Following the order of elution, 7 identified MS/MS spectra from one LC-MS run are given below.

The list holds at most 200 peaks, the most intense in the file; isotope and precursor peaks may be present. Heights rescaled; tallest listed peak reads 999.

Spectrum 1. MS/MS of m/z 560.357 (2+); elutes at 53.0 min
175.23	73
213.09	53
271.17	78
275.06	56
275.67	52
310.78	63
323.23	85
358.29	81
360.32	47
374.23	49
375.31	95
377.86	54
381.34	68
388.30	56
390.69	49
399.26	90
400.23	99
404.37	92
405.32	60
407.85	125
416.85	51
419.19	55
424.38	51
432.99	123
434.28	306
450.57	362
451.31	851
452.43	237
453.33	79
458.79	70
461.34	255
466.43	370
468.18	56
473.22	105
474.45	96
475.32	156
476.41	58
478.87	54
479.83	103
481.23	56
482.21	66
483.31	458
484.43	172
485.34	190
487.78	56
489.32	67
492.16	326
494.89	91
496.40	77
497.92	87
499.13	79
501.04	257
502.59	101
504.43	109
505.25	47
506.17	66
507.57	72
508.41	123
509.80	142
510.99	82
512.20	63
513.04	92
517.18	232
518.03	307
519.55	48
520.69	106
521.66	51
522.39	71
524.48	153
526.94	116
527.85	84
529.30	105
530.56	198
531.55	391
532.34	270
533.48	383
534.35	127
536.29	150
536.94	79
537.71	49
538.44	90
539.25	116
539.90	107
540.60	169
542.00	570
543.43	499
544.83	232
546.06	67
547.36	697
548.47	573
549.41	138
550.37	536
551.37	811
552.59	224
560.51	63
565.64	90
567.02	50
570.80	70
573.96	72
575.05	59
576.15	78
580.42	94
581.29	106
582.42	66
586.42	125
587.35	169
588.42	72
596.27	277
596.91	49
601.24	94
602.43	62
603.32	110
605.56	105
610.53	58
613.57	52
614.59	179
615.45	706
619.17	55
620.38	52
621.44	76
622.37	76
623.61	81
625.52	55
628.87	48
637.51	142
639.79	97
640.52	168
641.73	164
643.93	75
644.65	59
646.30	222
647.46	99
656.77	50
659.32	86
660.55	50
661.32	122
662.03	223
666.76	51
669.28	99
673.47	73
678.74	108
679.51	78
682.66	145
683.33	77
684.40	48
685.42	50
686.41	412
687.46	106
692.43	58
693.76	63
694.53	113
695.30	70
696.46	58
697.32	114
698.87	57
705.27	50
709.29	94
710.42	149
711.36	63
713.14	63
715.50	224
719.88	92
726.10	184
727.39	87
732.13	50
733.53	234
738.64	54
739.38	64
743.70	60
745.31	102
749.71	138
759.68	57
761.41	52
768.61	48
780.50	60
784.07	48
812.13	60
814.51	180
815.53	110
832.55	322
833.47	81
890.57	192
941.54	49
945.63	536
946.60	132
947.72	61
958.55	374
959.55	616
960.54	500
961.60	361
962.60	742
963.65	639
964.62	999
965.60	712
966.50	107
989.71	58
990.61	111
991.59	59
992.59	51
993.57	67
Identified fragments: 175.23 [y1], 587.35 [y5], 686.41 [y6], 434.28 [b1], 533.48 [b2], 646.30 [b3], 733.53 [b4], 832.55 [b5], 945.63 [b6], 715.50 [b4-H2O], 814.51 [b5-H2O], 551.37 [prec-H2O 2+], 534.35 [b2 isotope], 588.42 [y5 isotope], 647.46 [b3 isotope], 687.46 [y6 isotope], 815.53 [b5-H2O isotope], 833.47 [b5 isotope], 946.60 [b6 isotope]
Leading candidate: [TMTpro]-EVLSVIR
Certainty: good, 90%

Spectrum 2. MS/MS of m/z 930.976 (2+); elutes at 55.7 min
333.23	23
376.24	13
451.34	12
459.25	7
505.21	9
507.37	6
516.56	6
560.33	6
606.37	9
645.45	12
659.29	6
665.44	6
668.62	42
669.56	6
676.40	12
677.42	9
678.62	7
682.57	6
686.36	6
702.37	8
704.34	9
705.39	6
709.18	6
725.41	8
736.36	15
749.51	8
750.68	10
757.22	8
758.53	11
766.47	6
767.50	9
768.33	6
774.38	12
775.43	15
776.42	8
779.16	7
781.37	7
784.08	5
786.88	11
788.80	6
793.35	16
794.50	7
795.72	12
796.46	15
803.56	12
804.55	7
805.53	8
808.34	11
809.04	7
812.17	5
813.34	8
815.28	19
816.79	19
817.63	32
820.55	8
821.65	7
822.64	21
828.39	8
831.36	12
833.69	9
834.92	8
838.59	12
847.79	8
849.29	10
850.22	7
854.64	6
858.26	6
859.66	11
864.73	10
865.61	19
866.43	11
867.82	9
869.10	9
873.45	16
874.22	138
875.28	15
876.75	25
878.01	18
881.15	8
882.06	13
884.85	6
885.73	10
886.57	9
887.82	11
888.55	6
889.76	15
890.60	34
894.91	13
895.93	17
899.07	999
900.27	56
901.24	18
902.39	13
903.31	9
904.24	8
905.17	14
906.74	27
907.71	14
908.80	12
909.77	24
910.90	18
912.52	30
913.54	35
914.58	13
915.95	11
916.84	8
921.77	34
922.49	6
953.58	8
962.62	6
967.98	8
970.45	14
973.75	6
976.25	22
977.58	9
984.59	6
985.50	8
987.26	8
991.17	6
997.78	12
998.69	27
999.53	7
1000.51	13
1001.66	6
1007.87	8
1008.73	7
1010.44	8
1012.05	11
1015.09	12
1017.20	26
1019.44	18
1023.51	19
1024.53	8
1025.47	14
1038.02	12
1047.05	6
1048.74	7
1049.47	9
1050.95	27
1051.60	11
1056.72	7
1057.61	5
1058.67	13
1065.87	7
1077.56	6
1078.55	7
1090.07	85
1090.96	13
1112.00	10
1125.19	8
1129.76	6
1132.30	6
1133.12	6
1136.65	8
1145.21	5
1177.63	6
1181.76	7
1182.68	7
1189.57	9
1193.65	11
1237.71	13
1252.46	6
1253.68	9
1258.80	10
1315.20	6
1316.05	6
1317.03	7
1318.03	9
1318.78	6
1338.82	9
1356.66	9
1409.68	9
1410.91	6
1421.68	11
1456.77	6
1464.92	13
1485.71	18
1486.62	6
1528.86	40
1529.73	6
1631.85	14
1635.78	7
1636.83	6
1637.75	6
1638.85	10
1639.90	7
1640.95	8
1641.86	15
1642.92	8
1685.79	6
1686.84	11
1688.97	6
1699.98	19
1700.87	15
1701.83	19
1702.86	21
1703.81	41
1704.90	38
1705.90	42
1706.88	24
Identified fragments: 333.23 [y3], 668.62 [y6], 909.77 [y8], 1528.86 [b11], 669.56 [y6 isotope], 1529.73 [b11 isotope]
Leading candidate: [TMTpro]-AM[Oxidation]TTLNIQYGDSAR
Certainty: good, 90%

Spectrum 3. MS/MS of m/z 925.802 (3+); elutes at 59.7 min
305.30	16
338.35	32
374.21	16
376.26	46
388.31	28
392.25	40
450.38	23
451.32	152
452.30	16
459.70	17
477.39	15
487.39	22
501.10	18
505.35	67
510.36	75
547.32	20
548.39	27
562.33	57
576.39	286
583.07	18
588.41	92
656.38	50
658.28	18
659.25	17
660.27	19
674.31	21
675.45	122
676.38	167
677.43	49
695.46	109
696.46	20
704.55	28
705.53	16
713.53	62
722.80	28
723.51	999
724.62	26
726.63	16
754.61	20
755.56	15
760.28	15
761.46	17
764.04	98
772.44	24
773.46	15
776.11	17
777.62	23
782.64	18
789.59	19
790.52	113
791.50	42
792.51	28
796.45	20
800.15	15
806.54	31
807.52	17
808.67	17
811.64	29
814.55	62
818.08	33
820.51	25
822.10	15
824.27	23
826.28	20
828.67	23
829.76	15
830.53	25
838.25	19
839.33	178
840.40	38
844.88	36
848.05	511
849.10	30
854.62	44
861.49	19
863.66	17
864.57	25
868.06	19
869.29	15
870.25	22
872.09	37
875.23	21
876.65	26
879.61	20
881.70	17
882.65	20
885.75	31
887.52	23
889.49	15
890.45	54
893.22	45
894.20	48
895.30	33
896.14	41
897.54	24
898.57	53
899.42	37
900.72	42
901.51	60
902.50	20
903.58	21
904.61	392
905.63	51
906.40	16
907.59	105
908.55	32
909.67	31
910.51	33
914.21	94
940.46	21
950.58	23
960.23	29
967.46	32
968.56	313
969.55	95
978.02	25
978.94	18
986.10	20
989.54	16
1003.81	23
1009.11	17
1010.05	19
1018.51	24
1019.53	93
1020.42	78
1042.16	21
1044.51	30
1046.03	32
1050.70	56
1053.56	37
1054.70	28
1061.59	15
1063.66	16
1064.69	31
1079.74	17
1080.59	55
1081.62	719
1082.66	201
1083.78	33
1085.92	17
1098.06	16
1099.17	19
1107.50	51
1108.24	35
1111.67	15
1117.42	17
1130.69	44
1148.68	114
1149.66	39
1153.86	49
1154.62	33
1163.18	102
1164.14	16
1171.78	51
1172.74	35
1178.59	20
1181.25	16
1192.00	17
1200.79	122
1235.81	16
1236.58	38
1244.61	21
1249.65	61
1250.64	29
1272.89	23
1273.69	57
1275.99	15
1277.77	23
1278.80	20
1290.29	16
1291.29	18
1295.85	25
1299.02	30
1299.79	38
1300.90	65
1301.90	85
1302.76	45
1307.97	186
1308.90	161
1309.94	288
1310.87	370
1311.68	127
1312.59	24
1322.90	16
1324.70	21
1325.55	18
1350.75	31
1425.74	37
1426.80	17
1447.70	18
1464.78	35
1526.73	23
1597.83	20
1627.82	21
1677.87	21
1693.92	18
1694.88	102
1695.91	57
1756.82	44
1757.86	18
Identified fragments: 451.32 [y1], 588.41 [y2], 675.45 [y3], 790.52 [y4], 1019.53 [y6], 1148.68 [y7], 1311.68 [y8], 1425.74 [y9], 713.53 [y9 2+], 1526.73 [y10], 764.04 [y10 2+], 1694.88 [y12], 848.05 [y12 2+], 904.61 [y13 2+], 1200.79 [y17 2+], 376.26 [b1], 562.33 [b2], 676.38 [b3], 968.56 [b5], 1081.62 [b6], 1249.65 [b8], 1350.75 [b9], 1464.78 [b10], 1627.82 [b11], 1756.82 [b12], 1163.18 [b17 2+], 772.44 [y4-H2O], 901.51 [y5-NH3], 452.30 [y1 isotope], 677.43 [b3 isotope], 773.46 [y4-H2O isotope], 791.50 [y4 isotope], 902.50 [y5-NH3 isotope], 969.55 [b5 isotope], 1082.66 [b6 isotope], 1149.66 [y7 isotope], 1250.64 [b8 isotope], 1312.59 [y8 isotope], 1426.80 [y9 isotope], 1695.91 [y12 isotope], 1757.86 [b12 isotope]
Leading candidate: [TMTpro]-AWNYELPATNYETQDSHK[TMTpro]
Certainty: firm, 99%

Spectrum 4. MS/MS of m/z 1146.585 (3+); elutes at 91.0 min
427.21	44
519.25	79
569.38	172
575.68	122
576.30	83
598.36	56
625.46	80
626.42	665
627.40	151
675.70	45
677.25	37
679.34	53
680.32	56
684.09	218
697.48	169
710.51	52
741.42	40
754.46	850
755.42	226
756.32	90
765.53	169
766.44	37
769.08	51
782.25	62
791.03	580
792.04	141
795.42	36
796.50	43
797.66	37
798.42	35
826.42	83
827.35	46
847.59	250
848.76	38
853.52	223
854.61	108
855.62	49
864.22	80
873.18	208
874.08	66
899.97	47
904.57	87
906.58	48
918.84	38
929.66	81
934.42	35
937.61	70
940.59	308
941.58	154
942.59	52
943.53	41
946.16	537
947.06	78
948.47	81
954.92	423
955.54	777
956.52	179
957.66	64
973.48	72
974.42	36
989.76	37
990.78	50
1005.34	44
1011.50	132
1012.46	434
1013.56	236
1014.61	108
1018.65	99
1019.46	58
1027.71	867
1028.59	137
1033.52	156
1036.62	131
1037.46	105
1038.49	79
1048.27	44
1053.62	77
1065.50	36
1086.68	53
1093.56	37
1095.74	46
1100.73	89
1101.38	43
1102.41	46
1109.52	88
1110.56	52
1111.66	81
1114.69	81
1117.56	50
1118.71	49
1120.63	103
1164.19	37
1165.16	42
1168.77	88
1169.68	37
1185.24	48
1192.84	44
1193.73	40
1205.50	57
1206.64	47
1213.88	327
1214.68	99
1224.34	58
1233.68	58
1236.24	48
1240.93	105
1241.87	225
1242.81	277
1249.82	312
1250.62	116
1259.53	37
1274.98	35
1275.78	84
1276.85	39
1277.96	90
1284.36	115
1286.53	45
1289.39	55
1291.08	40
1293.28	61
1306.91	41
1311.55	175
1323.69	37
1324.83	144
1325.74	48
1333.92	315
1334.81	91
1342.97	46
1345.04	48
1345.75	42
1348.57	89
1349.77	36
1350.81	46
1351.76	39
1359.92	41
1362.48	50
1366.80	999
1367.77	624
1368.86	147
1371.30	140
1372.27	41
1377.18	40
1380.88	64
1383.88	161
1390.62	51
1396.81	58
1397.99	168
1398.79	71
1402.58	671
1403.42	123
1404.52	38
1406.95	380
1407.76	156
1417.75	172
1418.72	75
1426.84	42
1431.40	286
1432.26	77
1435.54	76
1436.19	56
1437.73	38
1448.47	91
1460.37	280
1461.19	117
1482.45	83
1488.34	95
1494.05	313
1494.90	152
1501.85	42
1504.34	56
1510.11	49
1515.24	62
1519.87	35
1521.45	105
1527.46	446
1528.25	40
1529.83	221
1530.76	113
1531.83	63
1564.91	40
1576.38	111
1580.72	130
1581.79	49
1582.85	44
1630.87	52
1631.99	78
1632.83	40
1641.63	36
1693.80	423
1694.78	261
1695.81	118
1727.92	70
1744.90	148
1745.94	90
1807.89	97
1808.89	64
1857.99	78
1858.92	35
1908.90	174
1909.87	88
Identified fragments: 569.38 [y5], 626.42 [y6], 697.48 [y7], 754.46 [y8], 853.52 [y9], 940.59 [y10], 1053.62 [y11], 1168.77 [y12], 1366.80 [y14], 684.09 [y14 2+], 1529.83 [y15], 765.53 [y15 2+], 1630.87 [y16], 1744.90 [y17], 873.18 [y17 2+], 1857.99 [y18], 929.66 [y18 2+], 1165.16 [y22 2+], 1213.88 [y23 2+], 1501.85 [y28 2+], 679.34 [b3], 826.42 [b4], 1012.46 [b6], 1109.52 [b7], 1417.75 [b10], 1580.72 [b11], 791.03 [b11 2+], 1693.80 [b12], 1807.89 [b13], 1908.90 [b14], 954.92 [b14 2+], 1249.82 [b19 2+], 1406.95 [b23 2+], 946.16 [b14-H2O 2+], 1027.71 [b15-H2O 2+], 1284.36 [b20-H2O 2+], 1333.92 [b21-H2O 2+], 1036.62 [b15 2+ or y11-NH3], 1371.30 [b22 2+ or y26-H2O 2+], 627.40 [y6 isotope], 755.42 [y8 isotope], 827.35 [b4 isotope], 854.61 [y9 isotope], 941.58 [y10 isotope], 1013.56 [b6 isotope], 1110.56 [b7 isotope], 1169.68 [y12 isotope], 1367.77 [y14 isotope], 1418.72 [b10 isotope], 1530.76 [y15 isotope], 1581.79 [b11 isotope], 1694.78 [b12 isotope], 1745.94 [y17 isotope], 1808.89 [b13 isotope], 1858.92 [y18 isotope], 1909.87 [b14 isotope]
Leading candidate: [TMTpro]-MDQFEGPPPNYINTYPTDLSVGAGPAILR
Certainty: firm, 99%

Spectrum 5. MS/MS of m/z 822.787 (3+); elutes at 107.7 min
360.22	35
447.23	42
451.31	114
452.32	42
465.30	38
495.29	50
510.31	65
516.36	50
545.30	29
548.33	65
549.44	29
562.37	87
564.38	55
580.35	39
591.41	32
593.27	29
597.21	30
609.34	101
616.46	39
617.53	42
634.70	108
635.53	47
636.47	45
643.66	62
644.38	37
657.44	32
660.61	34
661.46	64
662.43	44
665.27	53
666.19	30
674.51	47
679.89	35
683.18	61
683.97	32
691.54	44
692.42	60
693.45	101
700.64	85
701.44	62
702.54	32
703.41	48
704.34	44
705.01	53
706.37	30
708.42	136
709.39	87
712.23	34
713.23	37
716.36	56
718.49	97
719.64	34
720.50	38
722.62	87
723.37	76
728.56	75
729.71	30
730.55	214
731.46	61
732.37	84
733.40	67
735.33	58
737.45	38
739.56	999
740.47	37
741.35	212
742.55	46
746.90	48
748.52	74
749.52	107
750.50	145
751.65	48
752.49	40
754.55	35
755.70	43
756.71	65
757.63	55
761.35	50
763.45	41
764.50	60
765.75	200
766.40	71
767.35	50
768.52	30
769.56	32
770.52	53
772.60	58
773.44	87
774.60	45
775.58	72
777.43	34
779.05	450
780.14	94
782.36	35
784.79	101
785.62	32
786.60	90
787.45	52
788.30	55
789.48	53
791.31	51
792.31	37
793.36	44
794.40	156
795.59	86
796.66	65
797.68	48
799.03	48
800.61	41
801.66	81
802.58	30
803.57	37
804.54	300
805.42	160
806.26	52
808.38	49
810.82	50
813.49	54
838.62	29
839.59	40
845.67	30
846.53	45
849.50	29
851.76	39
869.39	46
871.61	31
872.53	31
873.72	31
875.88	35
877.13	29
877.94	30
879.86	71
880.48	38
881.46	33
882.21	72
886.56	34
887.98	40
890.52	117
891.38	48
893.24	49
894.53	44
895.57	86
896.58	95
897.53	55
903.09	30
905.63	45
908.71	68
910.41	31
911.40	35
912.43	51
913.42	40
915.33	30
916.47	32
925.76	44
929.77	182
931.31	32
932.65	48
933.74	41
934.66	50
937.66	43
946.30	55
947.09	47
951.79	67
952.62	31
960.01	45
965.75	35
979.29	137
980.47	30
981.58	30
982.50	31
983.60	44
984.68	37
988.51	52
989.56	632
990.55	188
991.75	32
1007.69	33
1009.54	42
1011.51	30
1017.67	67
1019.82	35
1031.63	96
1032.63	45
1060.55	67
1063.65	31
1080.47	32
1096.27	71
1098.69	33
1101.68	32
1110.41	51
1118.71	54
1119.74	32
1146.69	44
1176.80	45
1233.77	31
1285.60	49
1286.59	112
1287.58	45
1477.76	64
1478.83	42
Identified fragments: 510.31 [y4], 609.34 [y5], 708.42 [y6], 934.66 [y8], 1031.63 [y9], 1118.71 [y10], 739.56 [y13 2+], 890.52 [b5], 989.56 [b6], 718.49 [b10 2+], 929.77 [b14 2+], 979.29 [b15 2+], 804.54 [y7-NH3], 730.55 [y13-H2O 2+], 805.42 [y7-NH3 isotope], 891.38 [b5 isotope], 990.55 [b6 isotope], 1032.63 [y9 isotope], 1119.74 [y10 isotope]
Leading candidate: [TMTpro]-LLDDEVPFDSPLLVVYATR
Certainty: firm, 99%

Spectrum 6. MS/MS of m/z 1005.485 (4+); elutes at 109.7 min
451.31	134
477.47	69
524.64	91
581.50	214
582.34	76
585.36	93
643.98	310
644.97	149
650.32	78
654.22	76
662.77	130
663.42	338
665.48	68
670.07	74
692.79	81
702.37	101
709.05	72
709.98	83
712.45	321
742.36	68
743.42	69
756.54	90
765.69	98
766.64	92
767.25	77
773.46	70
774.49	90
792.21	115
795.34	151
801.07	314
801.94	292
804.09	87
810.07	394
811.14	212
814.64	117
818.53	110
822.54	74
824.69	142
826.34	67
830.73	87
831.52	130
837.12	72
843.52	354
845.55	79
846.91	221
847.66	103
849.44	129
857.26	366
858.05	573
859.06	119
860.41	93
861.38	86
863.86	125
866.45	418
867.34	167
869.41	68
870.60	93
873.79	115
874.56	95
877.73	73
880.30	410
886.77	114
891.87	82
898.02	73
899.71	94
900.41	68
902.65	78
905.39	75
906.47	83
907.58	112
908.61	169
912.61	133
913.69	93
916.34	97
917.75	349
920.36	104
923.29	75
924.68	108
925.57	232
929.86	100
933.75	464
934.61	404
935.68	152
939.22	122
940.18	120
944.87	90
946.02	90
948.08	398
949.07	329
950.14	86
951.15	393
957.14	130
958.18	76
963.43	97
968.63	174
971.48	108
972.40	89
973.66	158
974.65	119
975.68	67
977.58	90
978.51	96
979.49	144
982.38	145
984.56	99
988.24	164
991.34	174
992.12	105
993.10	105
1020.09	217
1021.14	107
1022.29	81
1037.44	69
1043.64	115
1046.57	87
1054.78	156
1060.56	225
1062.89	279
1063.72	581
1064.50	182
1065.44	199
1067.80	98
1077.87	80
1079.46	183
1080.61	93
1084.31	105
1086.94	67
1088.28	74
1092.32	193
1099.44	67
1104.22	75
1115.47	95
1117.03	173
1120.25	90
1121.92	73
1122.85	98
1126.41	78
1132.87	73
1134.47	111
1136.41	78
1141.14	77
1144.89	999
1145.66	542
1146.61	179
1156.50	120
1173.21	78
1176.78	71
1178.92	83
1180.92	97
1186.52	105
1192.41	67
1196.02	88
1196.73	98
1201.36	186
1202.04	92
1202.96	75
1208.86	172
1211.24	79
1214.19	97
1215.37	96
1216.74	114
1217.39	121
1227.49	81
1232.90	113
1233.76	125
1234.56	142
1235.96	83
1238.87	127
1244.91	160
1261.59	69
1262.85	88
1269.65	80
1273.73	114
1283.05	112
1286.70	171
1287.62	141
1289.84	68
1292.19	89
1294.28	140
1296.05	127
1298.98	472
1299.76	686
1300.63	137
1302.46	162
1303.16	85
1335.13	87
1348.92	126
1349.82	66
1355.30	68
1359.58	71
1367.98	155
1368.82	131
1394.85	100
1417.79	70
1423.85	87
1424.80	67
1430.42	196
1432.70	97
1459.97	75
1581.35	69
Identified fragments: 743.42 [y6], 880.30 [y7], 1043.64 [y8], 933.75 [y16 2+], 1144.89 [y20 2+], 1201.36 [y21 2+], 1244.91 [y22 2+], 971.48 [b5], 1286.70 [b8], 1417.79 [b9], 1287.62 [b8 isotope]
Leading candidate: [TMTpro]-FEC[Carbamidomethyl]TESEVMNSLYSGDPQDQLAVAYHLIIDNR
Certainty: good, 90%

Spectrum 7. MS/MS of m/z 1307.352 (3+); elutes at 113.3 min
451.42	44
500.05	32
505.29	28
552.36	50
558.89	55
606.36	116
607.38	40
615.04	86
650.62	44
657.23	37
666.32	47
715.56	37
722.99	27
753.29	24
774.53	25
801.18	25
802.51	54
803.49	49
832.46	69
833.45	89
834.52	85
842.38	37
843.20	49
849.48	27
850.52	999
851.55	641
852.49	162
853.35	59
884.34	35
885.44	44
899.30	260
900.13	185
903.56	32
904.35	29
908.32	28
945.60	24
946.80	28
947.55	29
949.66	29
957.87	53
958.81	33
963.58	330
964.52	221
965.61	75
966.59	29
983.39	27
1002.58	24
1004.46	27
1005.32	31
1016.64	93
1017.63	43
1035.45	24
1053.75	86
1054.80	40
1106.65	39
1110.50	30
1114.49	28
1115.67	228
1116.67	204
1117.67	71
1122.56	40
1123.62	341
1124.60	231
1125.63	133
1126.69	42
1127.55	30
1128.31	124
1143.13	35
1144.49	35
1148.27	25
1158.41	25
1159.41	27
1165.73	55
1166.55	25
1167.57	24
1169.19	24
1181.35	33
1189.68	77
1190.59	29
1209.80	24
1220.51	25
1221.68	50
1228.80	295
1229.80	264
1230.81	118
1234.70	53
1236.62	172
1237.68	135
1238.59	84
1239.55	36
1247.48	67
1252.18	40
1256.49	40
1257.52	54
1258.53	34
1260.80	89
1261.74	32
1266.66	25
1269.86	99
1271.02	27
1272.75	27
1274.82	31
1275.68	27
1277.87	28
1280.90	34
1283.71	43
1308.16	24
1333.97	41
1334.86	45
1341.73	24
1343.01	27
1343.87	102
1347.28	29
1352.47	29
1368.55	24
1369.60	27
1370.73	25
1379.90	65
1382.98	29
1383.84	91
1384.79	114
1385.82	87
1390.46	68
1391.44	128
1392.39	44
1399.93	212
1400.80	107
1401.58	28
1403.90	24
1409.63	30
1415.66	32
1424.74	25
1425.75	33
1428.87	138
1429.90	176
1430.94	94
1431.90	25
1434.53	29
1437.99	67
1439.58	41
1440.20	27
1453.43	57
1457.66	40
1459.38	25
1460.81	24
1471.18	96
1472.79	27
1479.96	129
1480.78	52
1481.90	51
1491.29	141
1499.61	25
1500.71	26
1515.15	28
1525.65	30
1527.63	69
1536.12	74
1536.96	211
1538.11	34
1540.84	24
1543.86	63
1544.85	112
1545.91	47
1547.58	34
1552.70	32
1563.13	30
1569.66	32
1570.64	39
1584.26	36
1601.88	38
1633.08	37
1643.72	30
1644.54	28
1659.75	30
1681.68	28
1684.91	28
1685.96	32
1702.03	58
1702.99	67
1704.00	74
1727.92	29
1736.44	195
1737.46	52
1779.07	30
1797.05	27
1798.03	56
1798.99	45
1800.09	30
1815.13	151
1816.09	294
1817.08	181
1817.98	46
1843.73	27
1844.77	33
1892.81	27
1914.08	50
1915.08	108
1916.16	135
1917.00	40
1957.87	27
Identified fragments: 451.42 [y1], 552.36 [y2], 666.32 [y3], 850.52 [y5], 963.58 [y6], 1123.62 [y7], 1236.62 [y8], 1383.84 [y9], 1053.75 [y15 2+], 505.29 [b2], 606.36 [b3], 802.51 [b5], 903.56 [b6], 1016.64 [b7], 1115.67 [b8], 1228.80 [b9], 615.04 [b9 2+], 1428.87 [b11], 1543.86 [b12], 1702.03 [b14], 1815.13 [b15], 1914.08 [b16], 832.46 [y5-H2O], 833.45 [y5-NH3], 945.60 [y6-H2O], 899.30 [b15-H2O 2+], 607.38 [b3 isotope], 851.55 [y5 isotope], 964.52 [y6 isotope], 1017.63 [b7 isotope], 1116.67 [b8 isotope], 1124.60 [y7 isotope], 1229.80 [b9 isotope], 1237.68 [y8 isotope], 1702.99 [b14 isotope]
Leading candidate: [TMTpro]-SLTPVTLVLAEDGTIVDDDDYFLC[Carbamidomethyl]LPSNTK[TMTpro]
Certainty: firm, 99%

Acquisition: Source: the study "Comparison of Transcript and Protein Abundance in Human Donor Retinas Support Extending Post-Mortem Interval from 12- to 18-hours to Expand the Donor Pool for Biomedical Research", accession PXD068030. The material is from Homo sapiens. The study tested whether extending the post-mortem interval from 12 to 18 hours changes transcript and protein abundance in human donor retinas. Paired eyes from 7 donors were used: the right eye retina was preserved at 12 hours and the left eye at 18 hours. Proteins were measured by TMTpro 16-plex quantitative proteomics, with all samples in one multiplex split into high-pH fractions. Conditions of this sample: material: retina (macular punch inferior to fovea); mixed in multiplex: post-mortem interval 12 h and 18 h, 7 donors; fraction: high pH fraction 27% acetonitrile. The protein sample was treated with trypsin for digestion. MS/MS on Orbitrap Eclipse, fragmentation by CID. The fragment scans are low resolution (about ±0.5 m/z).